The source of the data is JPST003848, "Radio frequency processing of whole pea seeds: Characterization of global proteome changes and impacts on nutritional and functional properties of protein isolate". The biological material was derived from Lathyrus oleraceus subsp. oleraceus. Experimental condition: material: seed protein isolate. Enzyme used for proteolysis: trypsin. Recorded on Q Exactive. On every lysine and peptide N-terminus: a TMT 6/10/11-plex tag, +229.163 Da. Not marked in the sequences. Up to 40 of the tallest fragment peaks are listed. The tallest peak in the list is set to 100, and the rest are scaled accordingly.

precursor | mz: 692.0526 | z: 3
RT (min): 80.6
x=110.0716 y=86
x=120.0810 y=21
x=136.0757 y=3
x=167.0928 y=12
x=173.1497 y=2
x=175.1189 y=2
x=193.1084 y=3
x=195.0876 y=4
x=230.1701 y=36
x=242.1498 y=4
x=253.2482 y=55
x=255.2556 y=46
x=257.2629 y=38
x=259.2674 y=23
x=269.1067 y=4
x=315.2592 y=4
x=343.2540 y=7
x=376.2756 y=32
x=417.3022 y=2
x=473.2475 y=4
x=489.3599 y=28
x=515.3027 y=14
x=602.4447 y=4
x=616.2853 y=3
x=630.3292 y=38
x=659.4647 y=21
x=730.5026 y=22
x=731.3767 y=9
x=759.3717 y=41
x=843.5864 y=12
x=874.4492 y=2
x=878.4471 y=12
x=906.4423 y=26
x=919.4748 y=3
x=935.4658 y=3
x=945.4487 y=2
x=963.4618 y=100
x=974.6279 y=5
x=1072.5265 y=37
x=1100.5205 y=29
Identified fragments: 376.2756 is y1, 489.3599 is y2, 602.4447 is y3, 659.4647 is y4, 730.5026 is y5, 843.5864 is y6, 974.6279 is y7, 343.2540 is b1, 515.3027 is b3, 630.3292 is b4, 759.3717 is b5, 906.4423 is b6, 963.4618 is b7, 1100.5205 is b8, 616.2853 is b9++, 945.4487 is b7-H2O, 315.2592 is a1, 731.3767 is a5, 878.4471 is a6, 935.4658 is a7, 1072.5265 is a8, 167.0928 is internal GH-CO, 195.0876 is internal GH, 242.1498 is internal LAG, 269.1067 is internal HM, 110.0716 is immonium H, 120.0810 is immonium F, 230.1701 is whole tag
Interpretation: LGDDEFGHMLAGILK, confident, 99%
Formula: C88[13C]8H154N20[15N]2O26S
Error: +1.2 ppm
Matched intensity: 77%
Neutral mass: 2073.136 Da
Order taken from the database: G2-D3